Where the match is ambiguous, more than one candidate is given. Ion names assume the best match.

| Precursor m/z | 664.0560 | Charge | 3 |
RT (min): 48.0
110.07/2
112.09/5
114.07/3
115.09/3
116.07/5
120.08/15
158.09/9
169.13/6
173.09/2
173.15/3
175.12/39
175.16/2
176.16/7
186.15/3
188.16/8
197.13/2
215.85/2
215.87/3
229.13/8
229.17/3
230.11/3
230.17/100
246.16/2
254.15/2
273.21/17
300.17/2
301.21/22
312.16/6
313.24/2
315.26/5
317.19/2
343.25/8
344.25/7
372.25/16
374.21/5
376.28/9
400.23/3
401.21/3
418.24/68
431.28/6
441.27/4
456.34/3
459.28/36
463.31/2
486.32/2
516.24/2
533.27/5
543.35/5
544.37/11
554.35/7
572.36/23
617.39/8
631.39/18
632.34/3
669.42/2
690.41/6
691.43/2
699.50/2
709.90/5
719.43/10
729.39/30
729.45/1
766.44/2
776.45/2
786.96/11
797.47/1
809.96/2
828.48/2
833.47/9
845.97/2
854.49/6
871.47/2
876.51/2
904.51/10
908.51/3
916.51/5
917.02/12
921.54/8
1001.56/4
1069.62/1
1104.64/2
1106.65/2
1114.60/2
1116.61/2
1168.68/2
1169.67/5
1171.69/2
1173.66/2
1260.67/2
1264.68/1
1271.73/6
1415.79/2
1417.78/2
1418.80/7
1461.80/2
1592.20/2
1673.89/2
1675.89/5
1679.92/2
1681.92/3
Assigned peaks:
* 230.17 = cleaved tag
* 418.24 = y4
* 175.12 = y1
* 459.28 = b3
* 729.39 = y7
* 572.36 = b4
* 301.21 = b1
* 631.39 = b9++
* 273.21 = a1
* 372.25 = b2
* 120.08 = imm(F)
* 786.96 = b12++
* 544.37 = a4
* 904.51 = b8
* 719.43 = b5
* 833.47 = b7
* 158.09 = y1-NH3
* 229.13 = y2-NH3
* 554.35 = b4-H2O
* 1418.80 = y12
* 344.25 = a2
* 1271.73 = y11
* 312.16 = int. PVD
* 169.13 = int. PV-CO
* 431.28 = a3
* 543.35 = int. GGAK[TMT6plex]
* 533.27 = y5
* 112.09 = imm(R-NH3)
* 709.90 = y12++
* 441.27 = b3-H2O
* 400.23 = y4-H2O
* 401.21 = y4-NH3
* 632.34 = y6
* 776.45 = b6
* 197.13 = int. PV
* 516.24 = y5-NH3
* 246.16 = y2
* 876.51 = a8
* 173.09 = int. TA
* 300.17 = y3-NH3
* 669.42 = int. K[TMT6plex]PVD
* 766.44 = y13++
* 317.19 = y3
* 486.32 = int. GAK[TMT6plex]
* 828.48 = b13-H2O++
* 809.96 = y14++
* 1069.62 = y8-NH3
* 729.45 = b11++
Top hit: [TMT6plex]-AASIFGGAK[TMT6plex]PVDTAAR
Conf.: very high
Modified residues: a TMT 6/10/11-plex tag on the N-terminus and a TMT 6/10/11-plex tag on K9; Elemental formula: C83[13C]8H150N22[15N]2O25; Monoisotopic mass: 1989.1413 Da; Precursor error: +2.4 ppm; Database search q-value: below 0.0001; Protein match: Eukaryotic translation initiation factor 4B (Eif4b, Q8BGD9); Neutral mass: 1989.146 Da; Order taken from the database: none

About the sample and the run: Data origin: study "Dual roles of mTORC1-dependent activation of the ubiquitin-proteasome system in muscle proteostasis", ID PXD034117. The sample derives from Mus musculus. Sample details: material: skeletal muscle. Proteolytic enzyme: trypsin. Which instrument? Q Exactive HF.